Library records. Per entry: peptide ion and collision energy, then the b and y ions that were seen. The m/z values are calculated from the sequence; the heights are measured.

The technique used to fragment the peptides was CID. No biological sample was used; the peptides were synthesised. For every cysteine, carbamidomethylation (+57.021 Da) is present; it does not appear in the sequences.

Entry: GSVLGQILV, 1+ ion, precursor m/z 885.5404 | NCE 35
(357.213,3.0) "b4"
(414.235,2.0) "b5"
(472.313,2.0) "y4"
(529.334,4.0) "y5"
(542.293,14.0) "b6"
(642.419,21.0) "y6"
(655.377,98.0) "b7"
(741.487,4.0) "y7"
(768.461,100.0) "b8"

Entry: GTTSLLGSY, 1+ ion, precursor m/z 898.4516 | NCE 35
(439.219,10.3) "y4"
(460.240,20.5) "b5"
(552.303,12.8) "y5"
(573.324,64.1) "b6"
(630.346,30.8) "b7"
(639.335,12.8) "y6"
(717.378,100.0) "b8"
(740.383,12.8) "y7"

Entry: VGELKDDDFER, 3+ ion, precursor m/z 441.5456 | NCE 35
(157.097,5.0) "b2"
(175.119,2.0) "y1"
(226.119,2.0) "y3^2+"
(286.140,4.0) "b3"
(304.162,4.0) "y2"
(321.676,1.0) "b6^2+"
(341.146,2.0) "y5^2+"
(379.190,2.0) "b7^2+"
(398.659,2.0) "y6^2+"
(399.224,4.0) "b4"
(451.230,5.0) "y3"
(462.707,5.0) "y7^2+"
(519.249,17.0) "y8^2+"
(566.257,2.0) "y4"
(574.759,17.0) "b10^2+"
(583.770,29.0) "y9^2+"
(612.281,100.0) "y10^2+"
(681.284,1.0) "y5"
(796.311,1.0) "y6"

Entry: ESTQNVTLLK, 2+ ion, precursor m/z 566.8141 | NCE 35
(217.082,1.6) "b2"
(260.197,32.8) "y2"
(344.224,1.6) "y6^2+"
(373.281,26.2) "y3"
(408.253,4.9) "y7^2+"
(458.777,21.3) "y8^2+"
(474.329,100.0) "y4"
(502.293,4.9) "y9^2+"
(560.231,6.6) "b5"
(573.397,18.0) "y5"
(659.299,4.9) "b6"
(687.440,32.8) "y6"
(760.347,4.9) "b7"
(815.499,4.9) "y7"
(873.431,4.9) "b8"
(916.546,8.2) "y8"
(986.515,8.2) "b9"

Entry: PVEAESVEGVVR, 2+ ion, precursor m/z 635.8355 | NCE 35
(197.128,14.0) "b2"
(274.187,9.0) "y2"
(326.171,24.0) "b3"
(373.256,3.0) "y3"
(397.208,22.0) "b4"
(430.277,37.0) "y4"
(437.735,2.0) "y8^2+"
(526.251,33.0) "b5"
(537.775,2.0) "y10^2+"
(559.320,45.0) "y5"
(587.309,3.0) "y11^2+"
(613.283,12.0) "b6"
(658.388,25.0) "y6"
(712.351,5.0) "b7"
(745.420,72.0) "y7"
(841.394,15.0) "b8"
(874.463,49.0) "y8"
(898.415,3.0) "b9"
(945.500,54.0) "y9"
(997.484,7.0) "b10"
(1074.543,100.0) "y10"
(1096.552,6.0) "b11"
(1173.611,6.0) "y11"

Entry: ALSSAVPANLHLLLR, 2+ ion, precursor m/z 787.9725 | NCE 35
(401.287,2.0) "y3"
(430.230,5.0) "b5"
(514.371,7.0) "y4"
(523.827,7.0) "y9^2+"
(529.298,8.0) "b6"
(573.361,4.0) "y10^2+"
(608.880,2.0) "y11^2+"
(651.430,3.0) "y5"
(652.396,4.0) "y12^2+"
(695.912,7.0) "y13^2+"
(752.454,2.0) "y14^2+"
(764.514,2.0) "y6"
(878.557,2.0) "y7"
(949.594,2.0) "y8"
(1046.647,100.0) "y9"
(1061.574,3.0) "b11"
(1145.715,10.0) "y10"
(1174.658,2.0) "b12"
(1216.752,2.0) "y11"
(1287.742,1.0) "b13"
(1400.826,2.0) "b14"